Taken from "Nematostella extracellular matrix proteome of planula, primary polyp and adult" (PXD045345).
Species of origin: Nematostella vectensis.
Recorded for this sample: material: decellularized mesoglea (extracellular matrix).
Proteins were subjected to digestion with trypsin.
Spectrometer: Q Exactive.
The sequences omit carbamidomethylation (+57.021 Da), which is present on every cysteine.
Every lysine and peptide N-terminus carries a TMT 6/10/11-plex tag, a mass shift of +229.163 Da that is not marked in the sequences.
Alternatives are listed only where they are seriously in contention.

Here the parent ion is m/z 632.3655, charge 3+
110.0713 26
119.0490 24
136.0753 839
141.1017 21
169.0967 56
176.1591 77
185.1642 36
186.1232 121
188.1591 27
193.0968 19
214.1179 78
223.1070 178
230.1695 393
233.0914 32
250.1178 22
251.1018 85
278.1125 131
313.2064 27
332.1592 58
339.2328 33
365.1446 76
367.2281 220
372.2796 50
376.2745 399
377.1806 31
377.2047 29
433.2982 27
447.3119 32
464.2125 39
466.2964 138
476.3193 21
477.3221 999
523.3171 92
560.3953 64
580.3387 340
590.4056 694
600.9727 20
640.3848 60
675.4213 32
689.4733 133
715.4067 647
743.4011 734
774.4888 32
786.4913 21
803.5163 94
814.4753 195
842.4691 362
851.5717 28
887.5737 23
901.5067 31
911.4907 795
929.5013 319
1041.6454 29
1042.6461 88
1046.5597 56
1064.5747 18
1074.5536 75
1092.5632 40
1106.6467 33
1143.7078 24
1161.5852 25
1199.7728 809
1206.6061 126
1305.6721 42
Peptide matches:
* HVGGYVSYNVITK | 99%
Modified residues: only the fixed ones | Mass error: +1.5 ppm | Order not fixed by the main ion series: none
Labelled peaks:
110.0713	imm H
136.0753	imm Y
186.1232	internal NV-CO
214.1179	internal NV
223.1070	internal SY-CO
230.1695	whole tag
233.0914	internal SY-H2O
250.1178	internal YN-CO
251.1018	internal SY
278.1125	internal YN
339.2328	a1
365.1446	internal SYN
367.2281	b1
376.2745	y1
377.1806	internal YNV
464.2125	internal VSYN
466.2964	b2
477.3221	y2
523.3171	b3
580.3387	b4
590.4056	y3
689.4733	y4
715.4067	a5
743.4011	b5
786.4913	y5-NH3
803.5163	y5
814.4753	a6
842.4691	b6
901.5067	a7
911.4907	b7-H2O
929.5013	b7
1064.5747	a8
1074.5536	b8-H2O
1092.5632	b8
1206.6061	b9
1305.6721	b10